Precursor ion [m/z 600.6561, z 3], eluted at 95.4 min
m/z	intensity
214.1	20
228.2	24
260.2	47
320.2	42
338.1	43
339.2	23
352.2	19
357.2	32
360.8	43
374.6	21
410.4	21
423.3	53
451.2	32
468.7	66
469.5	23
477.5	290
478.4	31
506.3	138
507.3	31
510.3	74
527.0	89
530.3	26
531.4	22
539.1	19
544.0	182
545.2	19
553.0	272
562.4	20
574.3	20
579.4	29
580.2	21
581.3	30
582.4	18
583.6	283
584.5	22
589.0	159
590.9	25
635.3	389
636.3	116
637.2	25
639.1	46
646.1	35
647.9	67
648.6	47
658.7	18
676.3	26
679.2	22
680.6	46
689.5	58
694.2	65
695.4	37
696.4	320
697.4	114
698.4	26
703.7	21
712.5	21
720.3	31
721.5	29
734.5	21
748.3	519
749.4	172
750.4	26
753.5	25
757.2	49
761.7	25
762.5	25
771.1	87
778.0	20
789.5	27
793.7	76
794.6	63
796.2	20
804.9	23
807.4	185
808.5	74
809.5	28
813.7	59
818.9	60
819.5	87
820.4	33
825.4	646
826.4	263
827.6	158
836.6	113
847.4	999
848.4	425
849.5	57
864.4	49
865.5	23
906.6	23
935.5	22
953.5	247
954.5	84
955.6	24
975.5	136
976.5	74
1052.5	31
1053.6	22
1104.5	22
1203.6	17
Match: GRYEEIVKEVSSYLK, probability 0.75; ARYDEIVKEVSSYLK, probability 0.25
Different peptides fit this precursor.
Measured neutral mass: 1798.946 Da
Fragment ions (best match): b7+ 847.4, y7+ 825.4, b6+ 748.3, b7+ isotope 848.4, b5+ 635.3, y6+ 696.4, y8++ 477.5, y10++ 583.6, b9++ 553.0, y7+ isotope 826.4, y8+ 953.5, y7-H2O+ 807.4, b9-H2O++ 544.0, b6+ isotope 749.4, b4+ 506.3, b8+ 975.5, b5+ isotope 636.3, y6+ isotope 697.4, y9++ 527.0, b13++ 771.1, y8+ isotope 954.5, y4+ 510.3, y7-H2O+ isotope 808.5, b8+ isotope 976.5, y11++ 647.9, y3+ 423.3, y2+ 260.2, b4+ isotope 507.3, y9+ 1052.5, y9+ isotope 1053.6, b9+ 1104.5, y12++ 712.5, b2+ 214.1, b10+ 1203.6

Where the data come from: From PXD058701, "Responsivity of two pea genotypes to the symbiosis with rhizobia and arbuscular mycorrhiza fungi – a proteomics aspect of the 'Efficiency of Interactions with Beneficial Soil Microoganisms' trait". The specimen is from Lathyrus oleraceus. Roots ground frozen, phenol extraction with methanol/ammonium acetate precipitation, TCEP/iodoacetamide, trypsin digestion, C18 stage-tip cleanup; label-free nanoLC (PepMap C18) DDA on LTQ-Orbitrap XL. The sample: strain: k-3358 (low responsive); material: root; treatment: non-inoculated control; time: 4 weeks growth; medium: non-sterile soil. Protease used: trypsin. MS2 fragmentation method: CID. Low-resolution MS/MS; allow 0.5 m/z on fragment masses.